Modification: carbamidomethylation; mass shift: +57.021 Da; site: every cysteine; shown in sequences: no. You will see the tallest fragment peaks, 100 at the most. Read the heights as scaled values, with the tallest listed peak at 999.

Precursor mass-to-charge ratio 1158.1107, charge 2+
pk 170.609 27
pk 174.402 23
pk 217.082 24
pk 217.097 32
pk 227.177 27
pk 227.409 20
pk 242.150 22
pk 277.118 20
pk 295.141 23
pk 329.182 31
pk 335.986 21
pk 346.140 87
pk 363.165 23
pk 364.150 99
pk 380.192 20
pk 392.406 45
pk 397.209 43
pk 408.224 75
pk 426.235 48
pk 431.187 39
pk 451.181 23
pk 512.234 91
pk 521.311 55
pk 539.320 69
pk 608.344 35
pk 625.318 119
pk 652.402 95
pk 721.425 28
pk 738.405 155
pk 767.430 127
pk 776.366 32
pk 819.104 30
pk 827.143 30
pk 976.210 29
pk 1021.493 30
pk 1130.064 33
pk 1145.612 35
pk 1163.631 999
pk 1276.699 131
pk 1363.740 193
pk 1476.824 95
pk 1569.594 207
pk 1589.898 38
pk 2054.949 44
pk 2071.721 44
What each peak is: 397.209 y3 +YSK, 512.234 y4 +D, 625.318 y5 +L, 738.405 y6 +L, 1163.631 y11, 1276.699 y12 +L, 1363.740 y13 +S, 1476.824 y14 +L, 1589.898 y15 +I, 364.150 b3 +FSE, 1145.612 y11-H2O, 217.097 b2-H2O, 346.140 b3-H2O, 1021.493 b9-H2O, 217.082 int SE, 227.177 int IL, 242.150 int QI, 277.118 int EF, 329.182 int SQI, 363.165 int FSQ, 426.235 int PGGTI, 451.181 int SEFS, 539.320 int PGGTIL
Suggested sequence: FSEFSQILSLPGGTILLDYSK
Reliability: very high
Modifications: none; Formula: C108H167N23O33; Theoretical neutral mass: 2314.2097 Da; Share of listed intensity explained: 69%; Cleavages seen: 10 of 20; Protein match: Glucose-6-phosphate isomerase (G4VPH5); Position in protein: 29-49; Neutral mass: 2314.207 Da; Residues whose order the peaks leave open: F1-E3, F4-Q6, P11-I15, Y19-K21

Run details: Origin (species): Schistosoma mansoni. The sample: material: esophageal fragment; time: adult, 45 days after mouse infection. Protease used: trypsin.